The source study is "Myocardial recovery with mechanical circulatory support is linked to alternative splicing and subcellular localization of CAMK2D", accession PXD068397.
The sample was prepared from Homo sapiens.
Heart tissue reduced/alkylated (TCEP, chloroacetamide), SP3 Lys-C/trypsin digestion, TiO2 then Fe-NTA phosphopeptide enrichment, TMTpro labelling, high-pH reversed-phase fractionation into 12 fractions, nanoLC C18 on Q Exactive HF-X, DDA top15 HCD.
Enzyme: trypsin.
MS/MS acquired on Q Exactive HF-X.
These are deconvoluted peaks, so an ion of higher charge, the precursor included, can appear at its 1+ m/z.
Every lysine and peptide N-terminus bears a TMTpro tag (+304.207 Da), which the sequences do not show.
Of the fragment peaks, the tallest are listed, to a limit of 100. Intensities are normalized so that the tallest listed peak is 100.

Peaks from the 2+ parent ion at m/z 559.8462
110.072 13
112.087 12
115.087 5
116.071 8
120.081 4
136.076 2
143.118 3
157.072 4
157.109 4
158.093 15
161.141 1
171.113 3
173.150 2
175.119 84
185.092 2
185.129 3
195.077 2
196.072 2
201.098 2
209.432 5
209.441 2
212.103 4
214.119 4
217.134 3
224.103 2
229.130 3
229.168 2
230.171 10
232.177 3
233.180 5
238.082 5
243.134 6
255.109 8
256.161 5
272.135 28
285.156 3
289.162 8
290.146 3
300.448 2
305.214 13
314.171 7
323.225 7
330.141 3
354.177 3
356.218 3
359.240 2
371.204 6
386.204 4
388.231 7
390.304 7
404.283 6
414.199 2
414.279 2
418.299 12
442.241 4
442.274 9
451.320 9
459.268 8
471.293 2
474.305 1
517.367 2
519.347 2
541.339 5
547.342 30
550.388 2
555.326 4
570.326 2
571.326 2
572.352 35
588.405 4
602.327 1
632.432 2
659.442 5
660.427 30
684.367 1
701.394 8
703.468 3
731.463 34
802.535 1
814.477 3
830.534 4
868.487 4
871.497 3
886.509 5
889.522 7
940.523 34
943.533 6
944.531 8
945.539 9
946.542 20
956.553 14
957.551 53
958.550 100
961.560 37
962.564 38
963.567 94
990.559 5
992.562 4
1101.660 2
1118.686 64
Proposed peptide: LELAVNR
Match confidence: 98%
Molecular formula: C43[13C]7H88N12[15N]2O14; Error: -0.1 ppm; Intensity explained: 40%; Backbone bonds with an ion: 6 of 6; Source protein: Leucine-rich repeat-containing protein 39 (LRRC39, Q96DD0); Protein positions: 157-163
Marked peaks: y1 175.119 | parent 1118.686 | y5 572.352 | b4 731.463 | b3 660.427 | b2 547.342 | y2-17 272.135 | y1-17 158.093 | intact tag 305.214 | b1 418.299 | immonium R-17 112.087 | y6 701.394 | y4 459.268 | y2 289.162 | int ELA 314.171 | a1 390.304 | y3 388.231 | y3-17 371.204 | y1-18 157.109 | y4-17 442.241 | b5 830.534 | y5-17 555.326 | a4 703.468 | int AVN 285.156 | a2 519.347 | a3 632.432 | a5 802.535 | y6-17 684.367